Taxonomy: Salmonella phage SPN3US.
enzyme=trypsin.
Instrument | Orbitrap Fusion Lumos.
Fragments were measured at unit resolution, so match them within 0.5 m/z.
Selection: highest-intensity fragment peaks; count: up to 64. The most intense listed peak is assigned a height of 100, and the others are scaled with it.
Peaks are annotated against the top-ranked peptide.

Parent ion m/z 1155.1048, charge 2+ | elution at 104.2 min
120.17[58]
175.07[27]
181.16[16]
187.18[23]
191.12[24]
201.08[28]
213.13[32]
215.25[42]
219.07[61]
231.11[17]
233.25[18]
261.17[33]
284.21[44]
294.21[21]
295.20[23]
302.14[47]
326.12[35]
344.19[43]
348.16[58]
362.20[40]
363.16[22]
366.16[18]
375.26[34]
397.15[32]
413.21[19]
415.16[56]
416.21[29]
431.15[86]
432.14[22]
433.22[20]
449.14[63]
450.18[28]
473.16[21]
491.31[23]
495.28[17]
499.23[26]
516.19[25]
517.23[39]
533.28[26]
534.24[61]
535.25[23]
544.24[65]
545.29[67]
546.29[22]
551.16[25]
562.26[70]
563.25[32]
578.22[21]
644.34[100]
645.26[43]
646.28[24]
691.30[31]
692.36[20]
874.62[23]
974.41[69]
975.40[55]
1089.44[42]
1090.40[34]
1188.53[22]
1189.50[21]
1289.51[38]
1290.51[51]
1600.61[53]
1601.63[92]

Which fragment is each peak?
  175.07 y1
  375.26 y3
  545.29 y5
  644.34 y6
  974.41 y9
  1089.44 y10
  1188.53 y11
  1289.51 y12
  1600.61 y15
  874.62 y16^2
  219.07 b2
  348.16 b3
  449.14 b4
  562.26 b5
  201.08 b2-H2O
  431.15 b4-H2O
  544.24 b5-H2O
  691.30 b6-H2O
  191.12 a2
  534.24 a5
  432.14 b4-H2O M+1
  546.29 y5 M+1
  563.25 b5 M+1
  645.26 y6 M+1
  1090.40 y10 M+1

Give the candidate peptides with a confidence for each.
FAETLFPTITVDTNDVGITVR
Estimated confidence: 0.99
Alternatives: none found

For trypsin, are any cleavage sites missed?
No missed cleavages.